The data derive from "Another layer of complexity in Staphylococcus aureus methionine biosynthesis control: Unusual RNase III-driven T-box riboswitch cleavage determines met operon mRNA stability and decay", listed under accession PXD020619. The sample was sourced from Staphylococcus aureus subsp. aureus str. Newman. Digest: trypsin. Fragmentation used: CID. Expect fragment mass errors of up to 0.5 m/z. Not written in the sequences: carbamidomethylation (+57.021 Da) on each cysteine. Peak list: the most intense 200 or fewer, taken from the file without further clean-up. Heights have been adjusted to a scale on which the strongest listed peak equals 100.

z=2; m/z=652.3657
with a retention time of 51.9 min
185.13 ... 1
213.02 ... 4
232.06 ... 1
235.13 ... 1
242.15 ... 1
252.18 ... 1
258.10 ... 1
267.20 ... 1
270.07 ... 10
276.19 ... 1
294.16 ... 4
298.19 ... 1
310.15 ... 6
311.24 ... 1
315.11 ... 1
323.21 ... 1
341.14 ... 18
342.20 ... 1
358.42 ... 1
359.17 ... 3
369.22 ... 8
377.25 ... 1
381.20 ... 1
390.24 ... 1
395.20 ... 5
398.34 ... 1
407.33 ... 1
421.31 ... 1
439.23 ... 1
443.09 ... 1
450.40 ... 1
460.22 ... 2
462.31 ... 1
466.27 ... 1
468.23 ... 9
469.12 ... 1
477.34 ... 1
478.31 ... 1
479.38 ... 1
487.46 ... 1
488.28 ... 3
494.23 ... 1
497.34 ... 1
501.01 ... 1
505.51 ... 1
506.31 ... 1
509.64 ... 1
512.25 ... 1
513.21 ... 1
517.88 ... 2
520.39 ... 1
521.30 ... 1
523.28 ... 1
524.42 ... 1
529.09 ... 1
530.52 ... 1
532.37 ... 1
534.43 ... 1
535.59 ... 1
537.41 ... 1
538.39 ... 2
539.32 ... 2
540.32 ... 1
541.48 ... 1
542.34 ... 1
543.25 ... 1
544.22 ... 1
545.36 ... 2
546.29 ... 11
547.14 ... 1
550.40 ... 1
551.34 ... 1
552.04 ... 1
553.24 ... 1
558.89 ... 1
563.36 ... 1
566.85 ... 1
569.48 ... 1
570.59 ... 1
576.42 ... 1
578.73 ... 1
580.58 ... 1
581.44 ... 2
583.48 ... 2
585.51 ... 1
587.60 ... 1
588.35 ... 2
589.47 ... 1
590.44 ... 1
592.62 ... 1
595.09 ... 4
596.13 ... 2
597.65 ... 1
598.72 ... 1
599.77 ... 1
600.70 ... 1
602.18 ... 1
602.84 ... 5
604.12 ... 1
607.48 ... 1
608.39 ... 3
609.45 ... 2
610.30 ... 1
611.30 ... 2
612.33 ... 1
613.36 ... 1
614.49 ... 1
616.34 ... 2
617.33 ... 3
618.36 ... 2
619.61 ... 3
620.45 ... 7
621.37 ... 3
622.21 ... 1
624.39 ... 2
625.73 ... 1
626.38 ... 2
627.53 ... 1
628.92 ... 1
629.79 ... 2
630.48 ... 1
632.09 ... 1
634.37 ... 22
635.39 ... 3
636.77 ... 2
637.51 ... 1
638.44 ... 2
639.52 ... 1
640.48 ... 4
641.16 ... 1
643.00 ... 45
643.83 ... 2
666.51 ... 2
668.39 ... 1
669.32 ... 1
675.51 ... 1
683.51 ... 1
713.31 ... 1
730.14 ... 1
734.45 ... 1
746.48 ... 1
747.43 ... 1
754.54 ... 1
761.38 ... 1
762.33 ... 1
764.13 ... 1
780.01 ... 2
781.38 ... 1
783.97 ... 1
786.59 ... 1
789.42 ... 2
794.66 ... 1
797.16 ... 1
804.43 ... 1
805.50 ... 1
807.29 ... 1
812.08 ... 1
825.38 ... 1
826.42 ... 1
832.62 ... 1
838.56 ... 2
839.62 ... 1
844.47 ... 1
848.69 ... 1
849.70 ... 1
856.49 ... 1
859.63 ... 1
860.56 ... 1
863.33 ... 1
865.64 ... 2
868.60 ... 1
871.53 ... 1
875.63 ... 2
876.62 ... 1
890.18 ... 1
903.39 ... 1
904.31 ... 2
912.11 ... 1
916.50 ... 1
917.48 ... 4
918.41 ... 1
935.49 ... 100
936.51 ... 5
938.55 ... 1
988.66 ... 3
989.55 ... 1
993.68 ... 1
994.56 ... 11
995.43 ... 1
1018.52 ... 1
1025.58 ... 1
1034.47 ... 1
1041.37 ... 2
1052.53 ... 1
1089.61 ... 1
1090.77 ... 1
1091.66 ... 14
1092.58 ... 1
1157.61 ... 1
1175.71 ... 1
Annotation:
m/z 310.15: y2
m/z 666.51: y5
m/z 935.49: y8
m/z 468.23: y8 2+
m/z 517.88: y9 2+
m/z 1091.66: y10
m/z 546.29: y10 2+
m/z 602.84: y11 2+
m/z 213.02: b2
m/z 270.07: b3
m/z 369.22: b4
m/z 994.56: b10
m/z 917.48: y8-H2O
m/z 620.45: b7-H2O
m/z 341.14: a4
m/z 643.00: precursor-H2O 2+
m/z 621.37: b7-H2O isotope
m/z 918.41: y8-H2O isotope
m/z 936.51: y8 isotope
m/z 995.43: b10 isotope
m/z 1092.58: y10 isotope
Best candidate: VIGVPGDKVEYK
Probability correct: 99%
Could also be: none in contention
PTMs: none; Molecular formula: C60H98N14O18; Intensity explained: 53%; Cleavages seen: 6 of 11; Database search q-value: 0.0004; Measured neutral mass: 1302.717 Da; Residues whose order the peaks leave open: P5-D7, K8-E10, Y11-K12